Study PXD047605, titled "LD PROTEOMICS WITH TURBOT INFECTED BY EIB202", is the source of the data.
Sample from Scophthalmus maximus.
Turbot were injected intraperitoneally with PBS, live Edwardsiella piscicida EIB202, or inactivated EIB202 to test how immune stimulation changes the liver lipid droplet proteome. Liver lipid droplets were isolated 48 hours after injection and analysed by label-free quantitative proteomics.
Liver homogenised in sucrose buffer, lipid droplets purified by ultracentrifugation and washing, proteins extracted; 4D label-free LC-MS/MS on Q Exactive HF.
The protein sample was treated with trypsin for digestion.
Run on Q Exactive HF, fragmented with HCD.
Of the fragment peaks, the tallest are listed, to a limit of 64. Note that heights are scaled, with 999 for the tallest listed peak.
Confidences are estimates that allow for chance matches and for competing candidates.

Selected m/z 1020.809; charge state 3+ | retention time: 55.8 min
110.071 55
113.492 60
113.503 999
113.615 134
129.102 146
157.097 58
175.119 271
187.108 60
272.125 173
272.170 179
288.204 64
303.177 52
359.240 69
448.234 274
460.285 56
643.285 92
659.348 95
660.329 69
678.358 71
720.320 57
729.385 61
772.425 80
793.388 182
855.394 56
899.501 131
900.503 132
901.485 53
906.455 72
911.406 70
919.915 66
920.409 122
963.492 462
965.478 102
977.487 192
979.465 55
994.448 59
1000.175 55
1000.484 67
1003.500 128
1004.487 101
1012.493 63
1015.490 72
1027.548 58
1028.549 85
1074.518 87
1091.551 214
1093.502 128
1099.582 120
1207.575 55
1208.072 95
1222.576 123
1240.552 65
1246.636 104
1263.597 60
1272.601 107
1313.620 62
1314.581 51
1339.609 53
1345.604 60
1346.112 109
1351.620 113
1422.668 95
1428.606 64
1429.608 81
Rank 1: GVDVM[Oxidation]EGASIHSNDPLAEMQGLDM[Oxidation]ATAIR (very high, 99%)
Intensity explained: 40%; Backbone bonds with an ion: 16 of 28; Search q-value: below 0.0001
Fragment annotation: 110.071 [immonium H], 129.102 [a2], 157.097 [b2], 175.119 [y1], 272.125 [b3], 288.204 [y2], 359.240 [y3], 460.285 [y4], 678.358 [y6], 729.385 [y7-CH4SO], 793.388 [y7], 855.394 [b17++], 911.406 [b18-NH3++], 919.915 [b18++], 963.492 [y9], 1027.548 [y10-CH4SO], 1074.518 [y10-NH3], 1091.551 [y10], 1207.575 [y23++], 1208.072 [y23++ iso1], 1313.620 [y25-CH4SO++], 1345.604 [y25++], 1346.112 [y25++ iso1], 1351.620 [y12], 1422.668 [y13], 1428.606 [b14], 1429.608 [b14 iso1]
Further peaks fit a co-eluting peptide: QPGTFHLDDVM[Oxidation]QAGSSQFAQQLQDLQR, charge 3, m/z 1021.16; its peaks: 303.177 [y2], 659.348 [y5], 772.425 [y6], 1028.549 [y8], 1099.582 [y9]